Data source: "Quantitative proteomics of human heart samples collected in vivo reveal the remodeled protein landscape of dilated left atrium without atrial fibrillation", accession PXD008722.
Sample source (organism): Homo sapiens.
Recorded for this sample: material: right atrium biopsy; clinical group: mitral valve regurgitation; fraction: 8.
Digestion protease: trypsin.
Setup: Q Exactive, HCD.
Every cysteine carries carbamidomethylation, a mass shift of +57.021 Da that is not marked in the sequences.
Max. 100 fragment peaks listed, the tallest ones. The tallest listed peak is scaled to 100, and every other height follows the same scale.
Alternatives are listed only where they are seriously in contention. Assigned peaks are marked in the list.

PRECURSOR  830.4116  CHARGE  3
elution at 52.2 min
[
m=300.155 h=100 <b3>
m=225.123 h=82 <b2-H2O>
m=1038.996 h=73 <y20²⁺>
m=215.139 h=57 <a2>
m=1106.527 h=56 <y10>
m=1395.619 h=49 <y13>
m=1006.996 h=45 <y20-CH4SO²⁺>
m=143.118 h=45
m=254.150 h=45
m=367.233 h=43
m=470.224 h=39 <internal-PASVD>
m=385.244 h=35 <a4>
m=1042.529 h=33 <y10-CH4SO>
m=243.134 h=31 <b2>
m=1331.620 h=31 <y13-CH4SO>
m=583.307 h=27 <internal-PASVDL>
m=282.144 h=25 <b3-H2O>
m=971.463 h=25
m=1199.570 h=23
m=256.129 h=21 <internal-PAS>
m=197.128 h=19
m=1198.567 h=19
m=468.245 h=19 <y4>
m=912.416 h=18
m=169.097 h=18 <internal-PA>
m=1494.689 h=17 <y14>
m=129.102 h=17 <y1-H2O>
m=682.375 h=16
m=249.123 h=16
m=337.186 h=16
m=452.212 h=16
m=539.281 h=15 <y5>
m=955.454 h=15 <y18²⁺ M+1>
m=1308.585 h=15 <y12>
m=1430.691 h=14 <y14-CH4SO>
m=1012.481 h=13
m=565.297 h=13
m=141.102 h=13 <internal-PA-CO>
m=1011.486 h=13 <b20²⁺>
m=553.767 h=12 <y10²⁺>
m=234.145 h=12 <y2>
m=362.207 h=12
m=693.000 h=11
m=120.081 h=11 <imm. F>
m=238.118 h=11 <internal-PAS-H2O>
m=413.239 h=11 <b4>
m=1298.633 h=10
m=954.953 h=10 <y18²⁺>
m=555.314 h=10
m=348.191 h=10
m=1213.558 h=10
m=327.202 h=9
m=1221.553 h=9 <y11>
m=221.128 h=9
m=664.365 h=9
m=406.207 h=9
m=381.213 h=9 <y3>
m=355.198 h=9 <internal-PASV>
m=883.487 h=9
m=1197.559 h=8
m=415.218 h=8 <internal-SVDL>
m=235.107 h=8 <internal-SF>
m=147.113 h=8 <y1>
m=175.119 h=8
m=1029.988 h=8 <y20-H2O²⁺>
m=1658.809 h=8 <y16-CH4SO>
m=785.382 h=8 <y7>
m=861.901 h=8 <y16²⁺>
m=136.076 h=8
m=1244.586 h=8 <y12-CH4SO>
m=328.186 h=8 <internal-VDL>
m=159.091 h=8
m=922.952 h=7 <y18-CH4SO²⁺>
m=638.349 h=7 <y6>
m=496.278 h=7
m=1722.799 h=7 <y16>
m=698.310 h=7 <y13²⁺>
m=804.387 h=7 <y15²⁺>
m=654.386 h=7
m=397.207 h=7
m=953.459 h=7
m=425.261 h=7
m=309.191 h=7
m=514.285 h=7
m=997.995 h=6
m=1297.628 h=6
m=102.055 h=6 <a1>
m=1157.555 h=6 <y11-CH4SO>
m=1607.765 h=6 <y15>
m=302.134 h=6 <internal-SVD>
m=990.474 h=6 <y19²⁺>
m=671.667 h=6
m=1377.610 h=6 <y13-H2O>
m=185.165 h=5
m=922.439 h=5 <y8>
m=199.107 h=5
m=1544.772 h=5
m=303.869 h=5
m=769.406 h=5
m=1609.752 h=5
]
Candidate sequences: {"ELGIPASVDLVSSDPSHM(+15.99)VASFSK": "high"}
Mods: oxidation on M18 | Theoretical neutral mass: 2488.2156 Da | Share of listed intensity explained: 66% | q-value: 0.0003 | Order taken from the database: E1-L2, S7-V8, P15-S16
Probably co-isolated: TFLVWVNEEDHLR (2+), giving 175.119: y1 | 249.123: b2 | 362.207: b3 | 425.261: y3 | 912.416: y7 | 1197.559: y9